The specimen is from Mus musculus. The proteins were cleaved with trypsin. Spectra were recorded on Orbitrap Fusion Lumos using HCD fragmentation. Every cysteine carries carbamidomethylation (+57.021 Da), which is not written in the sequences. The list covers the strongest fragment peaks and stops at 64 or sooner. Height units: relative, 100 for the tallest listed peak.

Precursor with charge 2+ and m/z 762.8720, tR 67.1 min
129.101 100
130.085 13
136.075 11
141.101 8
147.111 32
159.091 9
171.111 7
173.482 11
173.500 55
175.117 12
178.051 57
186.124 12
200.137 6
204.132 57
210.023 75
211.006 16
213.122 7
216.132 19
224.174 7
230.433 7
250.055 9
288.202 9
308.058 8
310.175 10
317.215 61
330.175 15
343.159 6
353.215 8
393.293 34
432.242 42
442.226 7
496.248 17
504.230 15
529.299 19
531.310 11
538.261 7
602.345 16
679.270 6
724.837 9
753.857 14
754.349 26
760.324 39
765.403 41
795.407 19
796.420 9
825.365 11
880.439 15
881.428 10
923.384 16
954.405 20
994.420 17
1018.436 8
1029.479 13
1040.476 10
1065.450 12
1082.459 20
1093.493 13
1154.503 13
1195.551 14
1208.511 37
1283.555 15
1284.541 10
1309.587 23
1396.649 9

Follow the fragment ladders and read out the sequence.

Given a precursor m/z of 762.8720 and a charge of 2+, the neutral mass equals 1523.729 Da.

Reading from the C-terminal end, the y series starts at water plus a proton (19.018):
y1 147.111: +128.093 = K
y2 204.132: +57.021 = G
y3 317.215: +113.083 = L/I
y4 432.242: +115.027 = D
y5 531.310: +99.068 = V
y6 602.345: +71.035 = A
y7 765.403: +163.058 = Y
y8 880.439: +115.036 = possibly D
y9 1040.476: +160.037 = C(+57.02)
y10 1154.503: +114.027 = N
y11 1283.555: +129.052 = E
y12 1396.649: +113.094 = L/I
What is left from the last y ion to MH+: 128.09 = K

The b-ion series, read from the N-terminus, with a start of 1.007 (one proton):
b 760.324: +759.317 = an unresolved gap
b 923.384: +163.060 = Y
b 994.420: +71.036 = A
b 1093.493: +99.073 = V
b 1208.511: +115.018 = D
From the last b ion to the whole peptide (MH+, less water): 298.22 = an unresolved gap

Combined: KLENC{115.036}YAVDLGK. These steps give only the mass of each gap. Leu and Ile weigh the same, so both are written L.

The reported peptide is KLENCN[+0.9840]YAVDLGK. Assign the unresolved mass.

115.036 Da is N[+0.9840], whose residues add up to 115.027.
Total: 1523.729 Da calculated, 1523.729 Da from the precursor.

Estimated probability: 99%
Fragment matches: {"129.101": "y(1)-H2O+", "317.215": "y(3)+", "204.132": "y(2)+", "432.242": "y(4)+", "765.403": "y(7)+", "760.324": "b(6)+", "1208.511": "b(10)+", "147.111": "y(1)+", "754.349": "precursor-NH3++", "994.420": "b(8)+", "923.384": "b(7)+", "602.345": "y(6)+", "880.439": "y(8)+", "1283.555": "y(11)+", "753.857": "precursor-H2O++", "1093.493": "b(9)+", "1154.503": "y(10)+", "130.085": "y(1)-NH3+", "186.124": "y(2)-H2O+", "136.075": "immonium Y", "531.310": "y(5)+", "1040.476": "y(9)+", "1396.649": "y(12)+", "353.215": "b(3)-H2O+", "224.174": "b(2)-H2O+", "171.111": "internal AV"}